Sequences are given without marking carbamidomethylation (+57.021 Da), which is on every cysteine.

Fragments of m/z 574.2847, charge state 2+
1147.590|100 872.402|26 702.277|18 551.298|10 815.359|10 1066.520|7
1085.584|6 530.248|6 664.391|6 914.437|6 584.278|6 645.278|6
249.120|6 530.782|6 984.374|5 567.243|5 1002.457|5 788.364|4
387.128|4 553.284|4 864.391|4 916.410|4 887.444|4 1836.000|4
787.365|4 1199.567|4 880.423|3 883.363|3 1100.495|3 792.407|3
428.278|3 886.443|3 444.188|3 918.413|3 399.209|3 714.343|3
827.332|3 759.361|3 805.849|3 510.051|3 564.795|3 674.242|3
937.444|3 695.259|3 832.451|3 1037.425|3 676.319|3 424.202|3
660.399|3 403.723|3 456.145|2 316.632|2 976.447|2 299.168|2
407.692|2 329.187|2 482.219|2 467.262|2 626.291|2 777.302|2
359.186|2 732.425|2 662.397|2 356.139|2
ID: M[Oxidation]S[Dehydrated]VQEEIVSK - less likely, 30%
Observed mass: 1146.555 Da
Peak labels:
- y7, 832.451
- b4, 444.188
- b6, 702.277
- b7, 815.359
- b8, 914.437
- a7, 787.365

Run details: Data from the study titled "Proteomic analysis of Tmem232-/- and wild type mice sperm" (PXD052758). The material is from Mus musculus. Experimental condition: material: sperm from caudal epididymis; time: 8 weeks old; multiplexed genotypes: Tmem232 knockout and wild type. The protein sample was treated with trypsin for digestion. Acquired on timsTOF Pro. Charge deconvolution was applied to those fragments whose charge was readable.